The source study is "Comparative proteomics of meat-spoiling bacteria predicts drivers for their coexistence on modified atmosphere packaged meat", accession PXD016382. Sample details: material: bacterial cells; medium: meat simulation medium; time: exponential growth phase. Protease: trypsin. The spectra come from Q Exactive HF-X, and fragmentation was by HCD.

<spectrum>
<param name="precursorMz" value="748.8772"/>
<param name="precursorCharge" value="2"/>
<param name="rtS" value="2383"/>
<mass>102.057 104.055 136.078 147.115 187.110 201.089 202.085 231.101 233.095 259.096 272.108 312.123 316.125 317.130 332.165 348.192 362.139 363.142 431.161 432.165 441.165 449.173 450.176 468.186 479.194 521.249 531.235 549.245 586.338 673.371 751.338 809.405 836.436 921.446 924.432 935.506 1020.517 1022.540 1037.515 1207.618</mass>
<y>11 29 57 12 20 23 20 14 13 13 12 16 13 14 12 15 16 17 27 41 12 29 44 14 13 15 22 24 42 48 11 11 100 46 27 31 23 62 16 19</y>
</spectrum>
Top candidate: ASMGQSVYSPSLNR
Estimated confidence: 0.90
Chemical formula: C62H101N19O22S
Precursor error: +20.6 ppm
Intensity explained: 41%
Backbone bonds with an ion: 6 of 13
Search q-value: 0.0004
Protein match: Conjugal transfer protein (KIJ12_01795, A0A9Q3SXJ9)
Residues: 81-94
Species: Leuconostoc gasicomitatum
Neutral mass: 1495.740 Da
Matched peaks:
586.338 y5
673.371 y6
836.436 y7
935.506 y8
1022.540 y9
1207.618 y11
272.108 b3-H2O
317.130 int MGQ
104.055 M immonium
136.078 Y immonium
Looks chimeric with: NSNYVGIEQDTMK, 2+, precursor 749.86. Ions: y1 147.115, b2 202.085, b4 479.194, y6 751.338, y8 921.446, y9 1020.517